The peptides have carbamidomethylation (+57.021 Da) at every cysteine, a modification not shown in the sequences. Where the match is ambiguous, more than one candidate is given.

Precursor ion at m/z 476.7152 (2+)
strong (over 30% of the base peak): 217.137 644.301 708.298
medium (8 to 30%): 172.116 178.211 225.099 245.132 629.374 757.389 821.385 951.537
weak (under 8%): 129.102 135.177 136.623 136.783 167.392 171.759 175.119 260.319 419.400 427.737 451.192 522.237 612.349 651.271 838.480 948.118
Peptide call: MLGEAM(+15.99)ER
Estimated confidence: confident, 99%
Alternative assignments: none in contention
PTMs: oxidation on M6
Molecular formula: C37H65N11O14S2
Explained intensity: 72%
Cleavages seen: 6 of 7
Peptide ends: one end was not made by the enzyme
Order not fixed by the main ion series: M6-E7
Annotated peaks:
m/z 175.119: y1
m/z 217.137: a2
m/z 245.132: b2
m/z 451.192: y3
m/z 522.237: y4
m/z 644.301: y6-64
m/z 651.271: y5
m/z 708.298: y6
m/z 757.389: y7-64
m/z 821.385: y7

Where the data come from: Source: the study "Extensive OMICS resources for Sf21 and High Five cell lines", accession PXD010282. The study's record names Spodoptera frugiperda and Trichoplusia ni. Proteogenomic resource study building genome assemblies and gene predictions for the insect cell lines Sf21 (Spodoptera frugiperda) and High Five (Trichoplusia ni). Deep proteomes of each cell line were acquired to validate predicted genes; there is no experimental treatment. Sample conditions: strain: High Five; material: cells; extract: tryptic peptides, high pH reversed-phase prefractionated; method: MaxQuant Andromeda peak list, HCD FTMS. Digestion: trypsin. These are deconvoluted peaks, so an ion of higher charge, the precursor included, can appear at its 1+ m/z.